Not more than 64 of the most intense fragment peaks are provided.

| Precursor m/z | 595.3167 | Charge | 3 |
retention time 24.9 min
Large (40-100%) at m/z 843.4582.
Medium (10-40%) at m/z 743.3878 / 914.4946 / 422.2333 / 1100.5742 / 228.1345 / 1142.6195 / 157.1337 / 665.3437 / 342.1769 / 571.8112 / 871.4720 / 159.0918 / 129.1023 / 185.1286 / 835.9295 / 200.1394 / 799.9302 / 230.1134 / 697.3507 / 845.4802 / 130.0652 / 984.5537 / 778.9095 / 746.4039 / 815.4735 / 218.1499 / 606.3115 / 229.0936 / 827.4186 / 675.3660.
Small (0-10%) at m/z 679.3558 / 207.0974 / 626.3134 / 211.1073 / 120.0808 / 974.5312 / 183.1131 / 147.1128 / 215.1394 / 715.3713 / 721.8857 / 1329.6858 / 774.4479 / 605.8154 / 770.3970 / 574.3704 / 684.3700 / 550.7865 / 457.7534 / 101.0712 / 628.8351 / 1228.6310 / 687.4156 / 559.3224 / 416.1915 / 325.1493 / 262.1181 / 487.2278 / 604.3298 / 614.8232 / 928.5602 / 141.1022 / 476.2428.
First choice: INNLTQWAPAAKEEAK
Probability: 0.99
Lower-ranked matches: nothing close
Modified residues: none; Molecular formula: C79H126N22O25; Calculated monoisotopic mass: 1782.9264 Da; Share of listed intensity explained: 63%; Backbone bonds with an ion: 13 of 15; Protein: Peptidase M48 Ste24p (Celly_0187, F0RGJ7); Position in protein: 246-261; Organism: Cellulophaga lytica; Order not fixed by the main ion series: K12-E14
Marked peaks: 843.4582 y8; 914.4946 y9; 422.2333 y8++; 1100.5742 y10; 228.1345 b2; 665.3437 y12++; 342.1769 b3; 159.0918 Imm-W; 129.1023 y1-H2O; 835.9295 y15++; 200.1394 a2; 230.1134 int(TQ); 778.9095 y14++; 746.4039 y7; 218.1499 y2; 606.3115 y11-NH3++; 229.0936 int(NN); 827.4186 y15-NH3++; 675.3660 y6; 626.3134 int(PAAKEE); 211.1073 b2-NH3; 147.1128 y1; 215.1394 int(LT); 721.8857 y13++; 1329.6858 y12; 605.8154 y11-H2O++; 770.3970 y14-NH3++; 684.3700 b6; 550.7865 y10++; 457.7534 y9++; 101.0712 Imm-Q; 1228.6310 y11; 416.1915 int(TQW); 325.1493 b3-NH3; 487.2278 int(TQWA); 604.3298 y5; 614.8232 y11++
Further peaks fit a co-eluting peptide: ALIGATNPAEAAEGTIRK, 3+, precursor 595.00. Ions: 185.1286 b2; 574.3704 y5; 774.4479 y7; 845.4802 y8; 974.5312 y9; 1142.6195 y11

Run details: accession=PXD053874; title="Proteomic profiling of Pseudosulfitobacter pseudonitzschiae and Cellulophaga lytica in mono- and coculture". The study covers Cellulophaga lytica and Pseudosulfitobacter pseudonitzschiae. The sample: material: cells from agar colonies; medium: RMAR agar (1.2% agar). Peptides were generated by digestion with trypsin. The mass spectrometer used was Orbitrap Exploris 480, with HCD as the fragmentation method.